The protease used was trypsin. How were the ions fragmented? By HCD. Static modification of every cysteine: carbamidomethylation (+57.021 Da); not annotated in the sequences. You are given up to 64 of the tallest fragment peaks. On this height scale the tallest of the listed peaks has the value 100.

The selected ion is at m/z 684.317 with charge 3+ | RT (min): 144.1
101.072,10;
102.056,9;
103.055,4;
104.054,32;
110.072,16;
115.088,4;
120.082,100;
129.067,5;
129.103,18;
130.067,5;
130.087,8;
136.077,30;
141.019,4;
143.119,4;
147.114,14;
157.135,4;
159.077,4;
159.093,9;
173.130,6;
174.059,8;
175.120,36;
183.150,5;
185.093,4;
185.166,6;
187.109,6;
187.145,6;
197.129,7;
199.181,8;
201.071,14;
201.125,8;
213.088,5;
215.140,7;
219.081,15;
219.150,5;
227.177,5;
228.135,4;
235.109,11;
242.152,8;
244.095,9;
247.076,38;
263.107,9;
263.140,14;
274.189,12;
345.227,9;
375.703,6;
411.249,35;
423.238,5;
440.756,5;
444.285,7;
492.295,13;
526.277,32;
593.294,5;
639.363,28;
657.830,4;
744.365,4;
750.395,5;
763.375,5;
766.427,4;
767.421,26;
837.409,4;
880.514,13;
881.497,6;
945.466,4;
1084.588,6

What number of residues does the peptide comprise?
Peptide length = 17 residues.

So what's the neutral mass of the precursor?
From (m/z − 1.00728) × 3 we get 2049.929 Da.

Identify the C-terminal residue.
It is arginine (R).

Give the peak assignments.
101.072 Imm-Q; 104.054 Imm-M; 110.072 Imm-H; 120.082 Imm-F; 175.120 y1; 219.081 a2; 235.109 DF-CO internal; 242.152 LQ internal; 244.095 DQ internal; 247.076 b2; 263.107 DF internal; 274.189 y2; 375.703 y6-NH3^2; 411.249 y3; 440.756 y7^2; 526.277 y4; 639.363 y5; 750.395 y6-NH3; 763.375 y13-NH3^2; 767.421 y6; 880.514 y7; 1084.588 y9

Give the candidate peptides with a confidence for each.
MDFDQTDNGFLQLN[+0.9840]HVR
Posterior probability: 99%

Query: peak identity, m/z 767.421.
The ion observed at m/z 767.421 is y6. It represents the last 6 residues (QLNHVR), charge 1+.